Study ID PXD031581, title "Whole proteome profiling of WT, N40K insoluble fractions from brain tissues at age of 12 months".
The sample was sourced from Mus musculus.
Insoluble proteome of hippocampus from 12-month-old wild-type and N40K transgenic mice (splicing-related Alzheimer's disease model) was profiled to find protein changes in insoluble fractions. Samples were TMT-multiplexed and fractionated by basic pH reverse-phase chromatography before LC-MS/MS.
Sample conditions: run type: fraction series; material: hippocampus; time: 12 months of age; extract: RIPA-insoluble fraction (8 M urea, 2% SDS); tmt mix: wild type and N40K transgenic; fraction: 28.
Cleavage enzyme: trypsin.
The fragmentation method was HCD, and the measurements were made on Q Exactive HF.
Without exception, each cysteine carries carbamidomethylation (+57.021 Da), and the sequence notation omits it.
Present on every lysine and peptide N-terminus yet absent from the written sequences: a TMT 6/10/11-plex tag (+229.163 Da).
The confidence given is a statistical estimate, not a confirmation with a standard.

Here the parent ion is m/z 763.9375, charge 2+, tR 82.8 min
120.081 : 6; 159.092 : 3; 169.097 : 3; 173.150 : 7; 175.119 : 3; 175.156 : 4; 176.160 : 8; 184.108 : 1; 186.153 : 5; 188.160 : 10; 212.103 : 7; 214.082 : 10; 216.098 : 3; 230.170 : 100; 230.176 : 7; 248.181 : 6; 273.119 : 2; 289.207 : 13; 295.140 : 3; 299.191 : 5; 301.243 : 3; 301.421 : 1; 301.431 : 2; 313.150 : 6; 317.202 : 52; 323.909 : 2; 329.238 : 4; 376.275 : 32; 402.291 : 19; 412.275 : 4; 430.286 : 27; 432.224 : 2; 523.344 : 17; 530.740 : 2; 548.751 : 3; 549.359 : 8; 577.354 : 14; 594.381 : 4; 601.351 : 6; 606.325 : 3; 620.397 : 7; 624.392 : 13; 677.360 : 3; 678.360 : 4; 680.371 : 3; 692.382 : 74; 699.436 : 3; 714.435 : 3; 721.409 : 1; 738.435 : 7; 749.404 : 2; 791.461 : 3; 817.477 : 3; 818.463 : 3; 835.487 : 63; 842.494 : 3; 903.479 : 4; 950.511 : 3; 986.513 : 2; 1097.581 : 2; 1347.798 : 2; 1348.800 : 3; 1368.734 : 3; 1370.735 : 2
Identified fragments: {"376.275": "y1 +K", "523.344": "y2 +F", "624.392": "y3 +T", "738.435": "y4 +N", "835.487": "y5 +P", "950.511": "y6 +D", "1097.581": "y7 +F", "317.202": "b1 +S", "430.286": "b2 +I", "577.354": "b3 +F", "692.382": "b4 +D", "903.479": "b6 +PN", "721.409": "y4-NH3", "817.477": "y5-H2O", "818.463": "y5-NH3", "412.275": "b2-H2O", "986.513": "b7-H2O", "289.207": "a1", "402.291": "a2", "549.359": "a3", "184.108": "PN-CO internal", "212.103": "PN internal", "216.098": "NT internal", "295.140": "PNT-H2O internal", "313.150": "PNT internal", "120.081": "imm. F", "230.170": "cleaved tag"}
Peptide call: SIFDPNTFK (near certain)
Mods: only the fixed ones | Mass error: +3.8 ppm | Bond coverage: 8 of 8 | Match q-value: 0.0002 | Source protein: Disks large homolog 5 (Dlg5, E9Q9R9) | Measured neutral mass: 1525.860 Da | Order taken from the database: none